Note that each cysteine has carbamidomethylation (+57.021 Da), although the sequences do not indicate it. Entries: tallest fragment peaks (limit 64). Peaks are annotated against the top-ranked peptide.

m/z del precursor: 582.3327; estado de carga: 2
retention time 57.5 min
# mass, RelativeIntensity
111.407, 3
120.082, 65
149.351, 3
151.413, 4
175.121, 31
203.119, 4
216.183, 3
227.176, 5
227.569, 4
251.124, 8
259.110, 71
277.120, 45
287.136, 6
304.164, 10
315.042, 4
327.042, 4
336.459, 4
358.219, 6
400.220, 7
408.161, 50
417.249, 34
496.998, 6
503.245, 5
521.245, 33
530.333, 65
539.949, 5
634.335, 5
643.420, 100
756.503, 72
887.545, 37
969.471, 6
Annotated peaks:
175.121 → y1 +R
304.164 → y2 +E
417.249 → y3 +L
530.333 → y4 +I
643.420 → y5 +L
756.503 → y6 +L
887.545 → y7 +M
277.120 → b2 +[Acetyl]-SF
408.161 → b3 +M
521.245 → b4 +L
634.335 → b5 +L
287.136 → y2-NH3
400.220 → y3-NH3
259.110 → b2-H2O
227.176 → internal-LL
358.219 → internal-MLL
120.082 → imm F
Proposed peptide: [Acetyl]-SFMLLILER
Reliability: confident, 99%
Formula: C54H90N12O14S
Calculated mass: 1162.6420 Da
Precursor mass error: +7.6 ppm
Intensity explained: 91%
Bonds covered: 7 of 8

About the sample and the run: The sample under study is from Homo sapiens. Digested with trypsin. Method used for fragmentation: HCD.